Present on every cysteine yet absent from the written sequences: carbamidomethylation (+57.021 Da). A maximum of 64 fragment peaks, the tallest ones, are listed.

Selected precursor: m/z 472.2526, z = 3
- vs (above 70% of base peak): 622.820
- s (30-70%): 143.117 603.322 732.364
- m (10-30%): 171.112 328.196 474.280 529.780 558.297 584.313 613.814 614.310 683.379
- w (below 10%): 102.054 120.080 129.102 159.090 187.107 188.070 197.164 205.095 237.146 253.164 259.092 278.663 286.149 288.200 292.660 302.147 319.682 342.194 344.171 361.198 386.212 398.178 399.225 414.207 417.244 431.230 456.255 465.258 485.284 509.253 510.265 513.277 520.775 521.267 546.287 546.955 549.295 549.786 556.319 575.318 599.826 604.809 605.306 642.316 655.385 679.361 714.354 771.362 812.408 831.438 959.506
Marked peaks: 205.095 = y1 +W, 361.198 = y2 +R, 474.280 = y3 +L, 603.322 = y4 +E, 732.364 = y5 +E, 831.438 = y6 +V, 558.297 = y8++ +RQ, 622.820 = y9++ +E, 679.361 = y10++ +L, 171.112 = b2 +GL, 456.255 = b4 +ER, 584.313 = b5 +Q, 292.660 = b5++, 683.379 = b6 +V, 342.194 = b6++, 344.171 = y2-NH3, 714.354 = y5-H2O, 549.295 = y8-H2O++, 549.786 = y8-NH3++, 613.814 = y9-H2O++, 614.310 = y9-NH3++, 143.117 = a2, 556.319 = a5, 655.385 = a6, 259.092 = EE internal, 286.149 = ER internal, 414.207 = ERQ internal, 513.277 = ERQV internal, 102.054 = imm(E), 159.090 = imm(W)
Proposed peptide: GLERQVEELRW 0.99
Formula: C62H99N19O19; Theoretical neutral mass: 1413.7365 Da; Backbone bonds with an ion: 10 of 10; Protein match: Voltage-gated monoatomic cation channel TMEM109 (TMEM109, Q9BVC6); Organism: Homo sapiens; Observed mass: 1413.736 Da; Residues the ladder does not order: none

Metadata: Sample source (organism): Homo sapiens. Dissociation method: HCD.